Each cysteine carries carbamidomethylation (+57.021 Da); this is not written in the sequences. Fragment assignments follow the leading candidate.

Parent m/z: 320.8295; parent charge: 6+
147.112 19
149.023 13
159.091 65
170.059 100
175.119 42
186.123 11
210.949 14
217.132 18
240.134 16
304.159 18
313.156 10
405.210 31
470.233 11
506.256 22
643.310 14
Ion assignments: 159.09 is W immonium; 175.12 is y1; 405.21 is y3; 506.26 is y4; 304.16 is y2; 643.31 is y5; 186.12 is b2; 313.16 is y5-H2O^2+
Top hit: GKWEKPFEM(ox)KHTTER [90%]
Mods: oxidation on M9 | Monoisotopic mass: 1918.9360 Da | Precursor mass error: -1.4 ppm | Backbone bonds with an ion: 6 of 14 | Order taken from the database: G1-K2, W3-K10

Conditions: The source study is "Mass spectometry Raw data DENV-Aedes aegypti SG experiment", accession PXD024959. The study covers Aedes aegypti and Dengue virus. Cleaved with trypsin.